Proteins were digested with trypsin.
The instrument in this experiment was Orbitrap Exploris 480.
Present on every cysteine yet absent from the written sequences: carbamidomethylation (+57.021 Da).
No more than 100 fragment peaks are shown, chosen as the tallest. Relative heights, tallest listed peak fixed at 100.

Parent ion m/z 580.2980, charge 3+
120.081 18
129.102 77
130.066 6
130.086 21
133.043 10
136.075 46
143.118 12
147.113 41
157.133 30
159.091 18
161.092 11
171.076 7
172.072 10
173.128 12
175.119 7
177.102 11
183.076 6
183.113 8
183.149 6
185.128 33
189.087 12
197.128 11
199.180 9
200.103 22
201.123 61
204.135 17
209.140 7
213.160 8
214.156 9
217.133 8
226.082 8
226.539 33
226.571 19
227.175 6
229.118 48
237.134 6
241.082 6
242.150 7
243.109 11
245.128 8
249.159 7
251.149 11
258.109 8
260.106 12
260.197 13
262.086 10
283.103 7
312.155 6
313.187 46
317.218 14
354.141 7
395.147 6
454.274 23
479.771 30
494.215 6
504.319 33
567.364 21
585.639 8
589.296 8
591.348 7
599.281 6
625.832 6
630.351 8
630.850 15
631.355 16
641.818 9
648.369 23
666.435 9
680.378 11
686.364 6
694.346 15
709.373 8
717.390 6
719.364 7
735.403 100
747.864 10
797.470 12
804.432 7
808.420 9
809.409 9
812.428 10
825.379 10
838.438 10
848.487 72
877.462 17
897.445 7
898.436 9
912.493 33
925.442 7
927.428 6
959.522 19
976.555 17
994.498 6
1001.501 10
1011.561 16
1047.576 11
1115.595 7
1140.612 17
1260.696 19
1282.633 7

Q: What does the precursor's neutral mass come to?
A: By the relation M = (m/z − 1.00728) × 3, M is 1737.872 Da.

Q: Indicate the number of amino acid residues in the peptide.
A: A total of 16 residues.

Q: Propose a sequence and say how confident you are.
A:
#1 VENGAQEVDMVIHIGK | very high

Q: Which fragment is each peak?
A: y1-H2O 129.102, a2 201.123, b2 229.118, y1 147.113, y8 912.493, y4 454.274, y1-NH3 130.086, y5 567.364, y2 204.135, y10 1140.612, y9 1011.561, y3 317.218, y7 797.470, int NGA 243.109, y6 666.435, b6 599.281, y11-H2O^2 625.832